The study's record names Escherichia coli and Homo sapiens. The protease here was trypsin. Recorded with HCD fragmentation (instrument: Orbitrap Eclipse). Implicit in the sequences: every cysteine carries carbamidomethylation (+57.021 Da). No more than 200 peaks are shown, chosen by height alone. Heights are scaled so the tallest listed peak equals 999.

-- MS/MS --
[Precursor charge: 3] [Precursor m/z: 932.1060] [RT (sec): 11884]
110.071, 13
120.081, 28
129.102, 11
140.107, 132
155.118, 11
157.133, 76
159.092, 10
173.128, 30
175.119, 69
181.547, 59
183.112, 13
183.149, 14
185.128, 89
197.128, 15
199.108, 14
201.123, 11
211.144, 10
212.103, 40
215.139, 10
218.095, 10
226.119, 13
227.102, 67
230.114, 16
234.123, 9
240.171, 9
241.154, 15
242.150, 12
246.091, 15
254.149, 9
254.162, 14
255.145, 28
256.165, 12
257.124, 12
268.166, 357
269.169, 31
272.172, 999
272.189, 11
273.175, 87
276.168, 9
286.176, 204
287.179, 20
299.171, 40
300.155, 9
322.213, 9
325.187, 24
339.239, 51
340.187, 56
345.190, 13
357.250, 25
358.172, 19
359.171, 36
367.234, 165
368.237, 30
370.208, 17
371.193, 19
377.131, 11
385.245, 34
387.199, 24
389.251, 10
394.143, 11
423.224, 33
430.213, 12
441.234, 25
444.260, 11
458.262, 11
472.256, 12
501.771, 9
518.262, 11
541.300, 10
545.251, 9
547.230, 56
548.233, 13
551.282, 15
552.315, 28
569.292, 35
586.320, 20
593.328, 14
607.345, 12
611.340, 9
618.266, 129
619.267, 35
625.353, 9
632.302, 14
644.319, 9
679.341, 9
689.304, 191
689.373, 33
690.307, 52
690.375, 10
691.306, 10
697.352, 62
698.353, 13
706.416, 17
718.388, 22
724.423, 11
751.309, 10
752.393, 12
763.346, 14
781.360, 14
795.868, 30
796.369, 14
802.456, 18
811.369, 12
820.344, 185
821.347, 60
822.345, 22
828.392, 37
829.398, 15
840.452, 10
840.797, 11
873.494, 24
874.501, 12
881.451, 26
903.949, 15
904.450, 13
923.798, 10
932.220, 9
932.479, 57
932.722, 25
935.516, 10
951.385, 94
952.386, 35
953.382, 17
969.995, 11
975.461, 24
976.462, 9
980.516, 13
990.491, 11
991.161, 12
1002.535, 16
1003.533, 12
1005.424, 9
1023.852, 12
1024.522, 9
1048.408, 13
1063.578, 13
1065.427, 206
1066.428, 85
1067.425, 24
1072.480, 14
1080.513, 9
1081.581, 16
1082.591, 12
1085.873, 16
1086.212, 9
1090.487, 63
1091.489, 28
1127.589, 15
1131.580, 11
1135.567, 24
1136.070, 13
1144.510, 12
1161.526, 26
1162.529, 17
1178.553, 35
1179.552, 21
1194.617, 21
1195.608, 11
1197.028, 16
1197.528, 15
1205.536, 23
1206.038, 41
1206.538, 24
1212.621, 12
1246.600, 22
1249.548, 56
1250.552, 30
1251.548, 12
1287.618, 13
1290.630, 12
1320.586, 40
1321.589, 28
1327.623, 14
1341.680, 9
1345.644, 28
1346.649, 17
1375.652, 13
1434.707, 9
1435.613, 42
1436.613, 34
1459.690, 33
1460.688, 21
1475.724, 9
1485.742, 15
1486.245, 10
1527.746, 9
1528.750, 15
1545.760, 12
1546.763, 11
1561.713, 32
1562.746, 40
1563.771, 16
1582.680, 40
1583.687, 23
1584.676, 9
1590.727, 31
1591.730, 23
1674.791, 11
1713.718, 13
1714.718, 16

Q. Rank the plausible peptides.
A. ALTVPELTQQMFDAK[Propionyl]NMMAACDPR
Estimated probability: 0.90

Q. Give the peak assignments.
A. 120.08 [F immonium], 157.13 [a2], 173.13 [TV-CO internal], 175.12 [y1], 183.11 [TV-H2O internal], 185.13 [b2], 197.13 [VP internal], 199.11 [PE-CO internal], 201.12 [TV internal], 212.10 [TQ-H2O internal], 215.14 [LT internal], 218.10 [NM-CO internal], 227.10 [PE internal], 230.11 [TQ internal], 246.09 [NM internal], 254.16 [y2-H2O], 255.15 [y2-NH3], 256.17 [AK[Propionyl] internal], 257.12 [QQ internal], 268.17 [b3-H2O], 269.17 [b3-H2O 13C], 272.17 [y2], 273.18 [y2 13C], 286.18 [b3], 287.18 [b3 13C], 299.17 [K[Propionyl]N internal], 340.19 [PEL internal], 357.25 [a4], 358.17 [TQQ internal], 367.23 [b4-H2O], 368.24 [b4-H2O 13C], 370.21 [AK[Propionyl]N internal], 371.19 [DAK[Propionyl] internal], 377.13 [NMM internal], 385.25 [b4], 387.20 [y3], 394.14 [MFD internal], 430.21 [K[Propionyl]NM internal], 441.23 [PELT internal], 518.26 [FDAK[Propionyl] internal], 547.23 [y4], 548.23 [y4 13C], 569.29 [PELTQ internal], 593.33 [b6-H2O], 611.34 [b6], 618.27 [y5], 619.27 [y5 13C], 689.30 [y6], 690.31 [y6 13C], 691.31 [y6 13C2], 697.35 [PELTQQ internal], 698.35 [PELTQQ internal 13C], 706.42 [b7-H2O], 724.42 [b7], 820.34 [y7], 821.35 [y7 13C], 822.35 [y7 13C2], 935.52 [b9-H2O], 951.39 [y8], 952.39 [y8 13C], 953.38 [y8 13C2], 1048.41 [y9-NH3], 1063.58 [b10-H2O], 1065.43 [y9], 1066.43 [y9 13C], 1067.43 [y9 13C2], 1080.51 [b19-NH3 2+], 1081.58 [b10], 1082.59 [b10 13C], 1194.62 [b11-H2O], 1197.03 [y20-NH3 2+], 1197.53 [y20-NH3 2+ 13C], 1205.54 [y20 2+], 1206.04 [y20 2+ 13C], 1206.54 [y20 2+ 13C2], 1212.62 [b11], 1249.55 [y10], 1250.55 [y10 13C], 1251.55 [y10 13C2], 1320.59 [y11], 1321.59 [y11 13C], 1341.68 [b12-H2O], 1435.61 [y12], 1436.61 [y12 13C], 1527.75 [b14-H2O], 1528.75 [b14-H2O 13C], 1545.76 [b14], 1546.76 [b14 13C], 1582.68 [y13], 1583.69 [y13 13C], 1584.68 [y13 13C2], 1713.72 [y14], 1714.72 [y14 13C]

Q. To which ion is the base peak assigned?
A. Assignment for m/z 272.172: y2, i.e. the last 2 residues (PR), charge 1+.

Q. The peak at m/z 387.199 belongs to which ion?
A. Peak at m/z 387.199, assigned y3: the last 3 residues (DPR), charge 1+.

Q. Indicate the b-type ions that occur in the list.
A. b2, b3, b4, b6, b7, b10, b11 and b14.